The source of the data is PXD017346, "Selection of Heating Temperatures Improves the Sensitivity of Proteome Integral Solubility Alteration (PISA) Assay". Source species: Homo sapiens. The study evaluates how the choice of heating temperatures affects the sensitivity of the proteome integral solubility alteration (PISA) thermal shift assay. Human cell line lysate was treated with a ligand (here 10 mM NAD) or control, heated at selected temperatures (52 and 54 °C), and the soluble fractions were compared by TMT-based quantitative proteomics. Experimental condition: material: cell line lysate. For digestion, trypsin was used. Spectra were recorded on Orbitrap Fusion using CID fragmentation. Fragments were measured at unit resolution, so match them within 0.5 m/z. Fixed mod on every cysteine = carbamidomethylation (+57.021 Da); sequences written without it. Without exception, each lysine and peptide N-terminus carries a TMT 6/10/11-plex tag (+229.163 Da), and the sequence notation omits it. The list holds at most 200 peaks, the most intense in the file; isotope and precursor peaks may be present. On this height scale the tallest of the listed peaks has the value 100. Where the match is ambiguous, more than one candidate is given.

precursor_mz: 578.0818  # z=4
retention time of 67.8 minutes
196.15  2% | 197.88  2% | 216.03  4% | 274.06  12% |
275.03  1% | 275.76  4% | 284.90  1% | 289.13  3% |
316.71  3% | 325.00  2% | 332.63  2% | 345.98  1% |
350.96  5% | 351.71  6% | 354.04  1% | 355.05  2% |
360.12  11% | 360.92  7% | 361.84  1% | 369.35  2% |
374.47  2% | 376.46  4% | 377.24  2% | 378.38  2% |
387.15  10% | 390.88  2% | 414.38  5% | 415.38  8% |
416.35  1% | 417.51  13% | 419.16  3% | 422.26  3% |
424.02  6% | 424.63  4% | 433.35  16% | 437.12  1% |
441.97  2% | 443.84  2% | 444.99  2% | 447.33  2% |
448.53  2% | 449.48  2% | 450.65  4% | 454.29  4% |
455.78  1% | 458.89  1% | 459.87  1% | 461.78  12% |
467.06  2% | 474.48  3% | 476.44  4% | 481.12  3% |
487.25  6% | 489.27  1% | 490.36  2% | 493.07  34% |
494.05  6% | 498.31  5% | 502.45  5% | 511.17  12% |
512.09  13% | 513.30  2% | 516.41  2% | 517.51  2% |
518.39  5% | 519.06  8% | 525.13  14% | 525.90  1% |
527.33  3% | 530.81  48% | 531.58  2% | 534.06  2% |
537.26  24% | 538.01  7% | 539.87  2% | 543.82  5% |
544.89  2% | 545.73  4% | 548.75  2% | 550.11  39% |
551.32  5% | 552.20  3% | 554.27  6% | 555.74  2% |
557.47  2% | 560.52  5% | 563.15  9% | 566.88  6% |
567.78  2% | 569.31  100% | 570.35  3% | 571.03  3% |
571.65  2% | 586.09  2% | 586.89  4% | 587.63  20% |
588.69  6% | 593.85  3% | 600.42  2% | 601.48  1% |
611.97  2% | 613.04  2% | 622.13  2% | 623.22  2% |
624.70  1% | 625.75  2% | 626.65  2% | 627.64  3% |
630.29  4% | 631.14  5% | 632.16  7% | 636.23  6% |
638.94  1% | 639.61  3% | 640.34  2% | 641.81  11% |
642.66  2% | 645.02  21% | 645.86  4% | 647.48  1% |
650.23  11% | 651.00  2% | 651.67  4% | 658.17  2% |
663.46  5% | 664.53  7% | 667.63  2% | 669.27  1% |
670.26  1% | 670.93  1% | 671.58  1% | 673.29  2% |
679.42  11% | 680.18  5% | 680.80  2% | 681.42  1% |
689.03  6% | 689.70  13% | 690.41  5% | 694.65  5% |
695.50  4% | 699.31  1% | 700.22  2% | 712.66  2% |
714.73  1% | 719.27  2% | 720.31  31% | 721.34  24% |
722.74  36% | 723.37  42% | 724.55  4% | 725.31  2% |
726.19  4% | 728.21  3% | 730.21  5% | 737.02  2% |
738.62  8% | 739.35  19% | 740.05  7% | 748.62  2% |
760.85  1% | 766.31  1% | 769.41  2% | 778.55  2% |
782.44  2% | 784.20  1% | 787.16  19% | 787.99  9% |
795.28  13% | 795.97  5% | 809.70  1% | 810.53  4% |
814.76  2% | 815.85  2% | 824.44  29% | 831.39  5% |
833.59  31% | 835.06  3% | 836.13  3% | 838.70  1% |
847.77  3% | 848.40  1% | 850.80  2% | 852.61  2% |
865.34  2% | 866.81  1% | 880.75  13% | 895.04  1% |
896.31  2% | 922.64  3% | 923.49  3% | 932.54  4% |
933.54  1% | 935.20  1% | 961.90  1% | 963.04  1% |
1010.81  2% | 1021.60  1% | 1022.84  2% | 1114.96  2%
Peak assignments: 274.06 = y2 | 387.15 = y3 | 550.11 = y4 | 720.31 = y6 | 833.59 = y7 | 417.51 = y7^2 | 932.54 = y8 | 645.02 = y11^2 | 723.37 = y13^2 | 787.16 = y14^2 | 563.15 = b3 | 650.23 = b4 | 433.35 = b6^2 | 461.78 = b7^2 | 511.17 = b8^2 | 689.70 = b11^2 | 739.35 = b12^2 | 795.28 = b13^2 | 824.44 = b14^2 | 880.75 = b15^2 | 933.54 = y8 M+1
Best hit: VFSSSQGVEQVVLGLYIVR
Confidence: 0.99
Alternative assignments: none
Elemental formula: C103[13C]4H174N25[15N]O30 | Precursor error: -0.6 ppm | Share of listed intensity explained: 31% | Backbone bonds with an ion: 13 of 18 | Protein: U6 snRNA-associated Sm-like protein LSm8 (LSM8, O95777) | Species: Homo sapiens | Residues the ladder does not order: V1-S3, E9-V11, V18-R19